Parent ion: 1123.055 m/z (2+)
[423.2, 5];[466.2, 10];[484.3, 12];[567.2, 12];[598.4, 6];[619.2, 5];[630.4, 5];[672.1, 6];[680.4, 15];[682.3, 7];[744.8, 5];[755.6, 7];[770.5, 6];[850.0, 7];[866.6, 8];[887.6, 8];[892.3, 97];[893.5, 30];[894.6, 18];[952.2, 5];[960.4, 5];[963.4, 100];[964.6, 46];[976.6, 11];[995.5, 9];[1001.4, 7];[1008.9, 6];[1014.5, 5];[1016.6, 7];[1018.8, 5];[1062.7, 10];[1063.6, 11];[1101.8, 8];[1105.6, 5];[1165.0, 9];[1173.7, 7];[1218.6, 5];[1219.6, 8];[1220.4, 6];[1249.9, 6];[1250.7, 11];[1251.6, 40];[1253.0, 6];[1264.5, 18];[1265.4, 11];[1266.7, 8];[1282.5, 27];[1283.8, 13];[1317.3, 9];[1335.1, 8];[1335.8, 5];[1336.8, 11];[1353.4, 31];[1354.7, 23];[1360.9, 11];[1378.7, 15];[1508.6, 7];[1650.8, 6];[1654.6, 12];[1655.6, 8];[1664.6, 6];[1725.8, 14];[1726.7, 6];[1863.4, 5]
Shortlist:
- TGTLFAM(+15.99)EQMGVAPDLTTFAK (prob. 0.98)
Mods: oxidation on M7
Chemical formula: C99H157N23O32S2
Monoisotopic mass: 2244.0806 Da
Share of listed intensity explained: 49%
Backbone bonds with an ion: 10 of 20
Source protein: 4-aminobutyrate aminotransferase GabT (gabT, P22256)
Precursor neutral mass: 2244.095 Da
Order taken from the database: T1-F5, M7-E8, M10-G11, P14-D15, T18-K21
Peak identities: 466.2 (y_4), 567.2 (y_5), 680.4 (y_6), 892.3 (y_8), 963.4 (y_9), 1062.7 (y_10), 1250.7 (y_12), 1378.7 (y_13), 1654.6 (y_15), 1725.8 (y_16), 995.5 (b_9), 1282.5 (b_12), 1353.4 (b_13), 1063.6 (y_20-18^2), 1264.5 (b_12-18), 1650.8 (a_16), 1265.4 (b_12-18 M+1), 1655.6 (y_15 M+1), 1726.7 (y_16 M+1)

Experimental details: The sample under study is from Escherichia coli. The study compares the proteome of Escherichia coli in exponential growth in LB with cells that were suddenly shifted to carbon-free M9 salts for 4 hours. Each condition has two biological replicates, analysed label-free. Conditions of this sample: material: cells. Digest: trypsin. The spectra come from LTQ Orbitrap Elite, and fragmentation was by CID. Fragment masses are of low resolution, good to about 0.5 m/z.